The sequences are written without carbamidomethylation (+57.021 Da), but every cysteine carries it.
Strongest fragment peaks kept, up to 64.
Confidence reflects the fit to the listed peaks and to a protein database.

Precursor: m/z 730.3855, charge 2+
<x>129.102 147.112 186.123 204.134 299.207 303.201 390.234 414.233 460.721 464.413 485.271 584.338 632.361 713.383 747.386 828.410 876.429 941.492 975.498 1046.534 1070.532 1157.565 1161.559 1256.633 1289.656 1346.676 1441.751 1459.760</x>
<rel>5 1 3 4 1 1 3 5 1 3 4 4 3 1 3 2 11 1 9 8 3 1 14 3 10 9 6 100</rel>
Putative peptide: LGKDAVEDLESVGK
How sure: 99%
Mods: none; Monoisotopic mass: 1458.7566 Da; Precursor mass error: -0.1 ppm; Intensity explained: 96%; Cleavages seen: 13 of 13; Protein: Dermcidin (DCD, P81605); Position in protein: 83-96; Taxon: Homo sapiens; Measured neutral mass: 1458.756 Da
What each peak is: 1459.760: parent, 1161.559: y11, 876.429: y8, 1289.656: y12, 1346.676: y13, 975.498: y9, 1046.534: y10, 129.102: y1-H2O, 414.233: b4, 584.338: b6, 485.271: b5, 204.134: y2, 186.123: y2-H2O, 390.234: y4, 1070.532: b10, 1256.633: b12, 632.361: y6, 747.386: y7, 828.410: b8, 713.383: b7, 303.201: y3, 1157.565: b11, 147.112: y1, 299.207: b3, 941.492: b9

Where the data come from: organism=Mus musculus. The proteins underwent trypsin digestion. Instrument for these spectra: Orbitrap Fusion Lumos. Peaks come from MaxQuant's processed lists, in which most multiply charged fragments are given as 1+.